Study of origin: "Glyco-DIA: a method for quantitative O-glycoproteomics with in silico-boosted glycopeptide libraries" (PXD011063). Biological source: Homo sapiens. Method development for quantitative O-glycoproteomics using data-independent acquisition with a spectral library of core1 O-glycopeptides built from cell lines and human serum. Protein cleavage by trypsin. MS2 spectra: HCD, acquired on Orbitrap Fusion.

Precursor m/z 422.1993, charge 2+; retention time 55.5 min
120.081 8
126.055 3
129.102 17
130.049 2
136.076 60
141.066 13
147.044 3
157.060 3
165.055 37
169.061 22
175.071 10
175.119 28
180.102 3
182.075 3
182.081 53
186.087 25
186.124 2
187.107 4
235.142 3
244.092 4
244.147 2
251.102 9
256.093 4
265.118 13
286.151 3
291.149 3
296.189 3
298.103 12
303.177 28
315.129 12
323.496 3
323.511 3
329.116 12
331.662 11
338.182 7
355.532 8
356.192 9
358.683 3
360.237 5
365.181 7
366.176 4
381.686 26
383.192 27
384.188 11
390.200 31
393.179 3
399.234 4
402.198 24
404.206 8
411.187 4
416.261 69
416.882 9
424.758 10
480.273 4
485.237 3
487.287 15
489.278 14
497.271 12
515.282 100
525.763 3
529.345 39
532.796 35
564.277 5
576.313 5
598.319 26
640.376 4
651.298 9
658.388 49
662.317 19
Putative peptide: KGTDIM[+15.9949]Y
Match confidence: fairly high
Mods: oxidation on M6
Monoisotopic mass: 842.3844 Da
Error: -0.4 ppm
Intensity explained: 39%
Bond coverage: 4 of 6
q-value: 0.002
Protein: ADP/ATP translocase 2 (SLC25A5, P05141)
Residues: 245-251
Organism: Homo sapiens
Precursor neutral mass: 842.384 Da
Termini: one end was not made by the enzyme
Peak assignments:
515.282 b_5
136.076 imm(Y)
182.081 y_1
390.200 parent-CH4SO 2+
598.319 b_6-CH4SO
402.198 b_4
662.317 b_6
487.287 a_5
265.118 y_2-CH4SO
329.116 y_2
497.271 b_5-H2O
331.662 b_6 2+
384.188 b_4-H2O
651.298 y_6-CH4SO
186.124 b_2